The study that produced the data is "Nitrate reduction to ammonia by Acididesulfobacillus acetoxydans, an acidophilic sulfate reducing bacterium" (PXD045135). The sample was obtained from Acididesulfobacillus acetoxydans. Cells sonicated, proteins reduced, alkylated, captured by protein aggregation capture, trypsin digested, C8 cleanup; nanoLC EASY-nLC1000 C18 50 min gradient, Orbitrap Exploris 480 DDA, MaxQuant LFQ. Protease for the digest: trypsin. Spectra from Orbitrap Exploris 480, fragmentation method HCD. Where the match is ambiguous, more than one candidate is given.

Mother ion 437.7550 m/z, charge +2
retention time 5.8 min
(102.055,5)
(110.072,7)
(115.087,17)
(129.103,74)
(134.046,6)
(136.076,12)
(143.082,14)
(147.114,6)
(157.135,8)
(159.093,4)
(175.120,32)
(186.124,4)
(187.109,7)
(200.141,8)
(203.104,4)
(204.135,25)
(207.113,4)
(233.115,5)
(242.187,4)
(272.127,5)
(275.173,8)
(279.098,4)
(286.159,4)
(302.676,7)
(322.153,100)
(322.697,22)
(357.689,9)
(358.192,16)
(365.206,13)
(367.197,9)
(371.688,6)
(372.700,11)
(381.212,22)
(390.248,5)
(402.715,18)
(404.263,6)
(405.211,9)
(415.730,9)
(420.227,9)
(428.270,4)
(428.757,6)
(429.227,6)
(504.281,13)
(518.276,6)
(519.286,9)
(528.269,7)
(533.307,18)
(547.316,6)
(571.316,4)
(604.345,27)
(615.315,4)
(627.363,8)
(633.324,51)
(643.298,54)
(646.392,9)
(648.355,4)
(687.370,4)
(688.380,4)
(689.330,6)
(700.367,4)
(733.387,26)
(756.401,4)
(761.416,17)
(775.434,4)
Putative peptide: IKESIER
Match probability: 90%
PTMs: none
Molecular formula: C37H67N11O13
Theoretical neutral mass: 873.4920 Da
Error: +4.0 ppm
Explained intensity: 19%
Backbone bonds with an ion: 4 of 6
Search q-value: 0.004
From protein: FCD domain protein (DEACI_0475, A0A8S0XD87)
Protein's organism: Acididesulfobacillus acetoxydans
Precursor neutral mass: 873.495 Da
Order not fixed by the main ion series: S4-E6
What each peak is: E immonium 102.055, y1 175.120, b2 242.187, y6-NH3++ 372.700, y6++ 381.212, y4 504.281, y5-H2O 615.315, y5 633.324, y6 761.416
Likely co-fragmented peptide: ANNHVEIKTER [z=3] - y3 405.211, y4 533.307, y5 646.392, y6 775.434